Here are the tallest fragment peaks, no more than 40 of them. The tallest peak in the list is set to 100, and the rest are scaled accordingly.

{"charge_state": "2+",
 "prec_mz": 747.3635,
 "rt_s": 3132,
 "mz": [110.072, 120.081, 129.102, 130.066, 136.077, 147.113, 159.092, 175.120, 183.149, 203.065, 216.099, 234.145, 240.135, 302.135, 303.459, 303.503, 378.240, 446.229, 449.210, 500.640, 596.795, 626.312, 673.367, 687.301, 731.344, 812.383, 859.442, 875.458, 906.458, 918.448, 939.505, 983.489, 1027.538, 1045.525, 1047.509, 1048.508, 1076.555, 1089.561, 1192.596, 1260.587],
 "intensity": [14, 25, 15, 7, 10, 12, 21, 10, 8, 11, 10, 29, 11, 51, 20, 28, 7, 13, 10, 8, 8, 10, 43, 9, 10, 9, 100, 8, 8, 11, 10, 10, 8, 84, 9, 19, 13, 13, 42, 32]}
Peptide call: SDVFWWARPDSK
Match probability: 0.99
Elemental formula: C70H96N18O19; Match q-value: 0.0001; Observed mass: 1492.712 Da
Fragment assignments:
- 120.081: immonium F
- 129.102: y_1-H2O
- 147.113: y_1
- 159.092: immonium W
- 203.065: b_2
- 234.145: y_2
- 302.135: b_3
- 446.229: y_4
- 449.210: b_4
- 596.795: y_9++
- 673.367: y_6
- 859.442: y_7
- 1045.525: y_8
- 1048.508: b_8
- 1192.596: y_9
- 1260.587: b_10

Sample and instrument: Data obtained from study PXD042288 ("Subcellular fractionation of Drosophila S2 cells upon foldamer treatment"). Taxonomy: Drosophila melanogaster. Experimental condition: material: cultured cells; medium: Schneider's Drosophila medium; time: 48 h. Protein digestion was performed with trypsin. Peptides were fragmented with HCD and the spectra were recorded on Q Exactive HF.